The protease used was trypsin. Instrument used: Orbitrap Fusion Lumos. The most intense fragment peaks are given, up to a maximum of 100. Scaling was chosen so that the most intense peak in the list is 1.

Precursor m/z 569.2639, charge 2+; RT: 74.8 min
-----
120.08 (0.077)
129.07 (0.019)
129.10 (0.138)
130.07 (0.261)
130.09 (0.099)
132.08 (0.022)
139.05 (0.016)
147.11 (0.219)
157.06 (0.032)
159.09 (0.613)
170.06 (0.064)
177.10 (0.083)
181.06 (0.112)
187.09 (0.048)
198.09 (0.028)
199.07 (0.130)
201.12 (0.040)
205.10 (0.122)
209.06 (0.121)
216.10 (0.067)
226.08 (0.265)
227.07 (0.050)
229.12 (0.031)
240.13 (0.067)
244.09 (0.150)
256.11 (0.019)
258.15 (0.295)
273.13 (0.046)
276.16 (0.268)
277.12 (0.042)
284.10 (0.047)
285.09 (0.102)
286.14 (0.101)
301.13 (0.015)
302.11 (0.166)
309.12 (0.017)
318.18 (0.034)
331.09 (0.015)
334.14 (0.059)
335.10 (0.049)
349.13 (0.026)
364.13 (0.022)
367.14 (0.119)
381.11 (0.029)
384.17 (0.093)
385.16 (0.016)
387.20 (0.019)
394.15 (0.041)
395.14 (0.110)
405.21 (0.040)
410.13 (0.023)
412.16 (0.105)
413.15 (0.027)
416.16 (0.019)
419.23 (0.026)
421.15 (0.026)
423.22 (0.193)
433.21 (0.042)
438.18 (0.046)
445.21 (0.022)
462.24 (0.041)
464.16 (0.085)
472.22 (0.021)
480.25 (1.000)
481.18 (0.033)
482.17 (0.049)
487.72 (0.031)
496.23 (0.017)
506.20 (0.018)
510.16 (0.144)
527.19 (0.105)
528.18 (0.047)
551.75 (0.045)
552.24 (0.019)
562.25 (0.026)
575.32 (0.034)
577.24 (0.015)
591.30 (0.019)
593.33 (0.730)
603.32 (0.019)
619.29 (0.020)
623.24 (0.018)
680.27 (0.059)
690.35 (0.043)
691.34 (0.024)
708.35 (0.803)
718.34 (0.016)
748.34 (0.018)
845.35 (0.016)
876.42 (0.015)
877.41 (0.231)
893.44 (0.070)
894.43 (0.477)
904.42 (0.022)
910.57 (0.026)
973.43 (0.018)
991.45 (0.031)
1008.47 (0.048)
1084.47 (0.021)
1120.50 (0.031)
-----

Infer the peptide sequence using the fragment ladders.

Neutral mass 1136.513 Da (precursor m/z 569.2639, 2+).

From the C-terminus, the y series, with water plus one proton (19.018) as its origin:
y1 147.11: +128.09 = K
y2 276.16: +129.05 = E
y3 423.22: +147.06 = F
y4 480.25: +57.03 = G
y5 593.33: +113.08 = L/I
y6 708.35: +115.02 = D
y7 894.43: +186.08 = W
y8 1008.47: +114.04 = N
Remainder from the last y ion to MH+: 129.05 = E

Match: ENWDIGFEK, calculated mass 1136.514 Da. The steps do not tell L from I, so the letters chosen there are not shown by the ladders.

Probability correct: 0.99
Fragment assignments:
120.08  imm(F)
129.10  y1-18
130.09  y1-17
147.11  y1
159.09  imm(W)
177.10  internal-GF-28
201.12  internal-DI-28
205.10  internal-GF
216.10  a2
226.08  b2-18
227.07  b2-17
229.12  internal-DI
244.09  b2
258.15  y2-18
273.13  internal-NW-28
276.16  y2
277.12  internal-FE
286.14  internal-DIG
301.13  internal-NW
302.11  internal-WD
318.18  internal-IGF
334.14  internal-GFE
405.21  y3-18
412.16  b3-18
416.16  internal-NWD
423.22  y3
433.21  internal-DIGF
462.24  y4-18
472.22  internal-WDIG
480.25  y4
496.23  y8-17^2
527.19  b4-18
528.18  b4-17
575.32  y5-18
593.33  y5
690.35  y6-18
708.35  y6
845.35  b7-17
876.42  y7-18
877.41  y7-17
894.43  y7
991.45  y8-17
1008.47  y8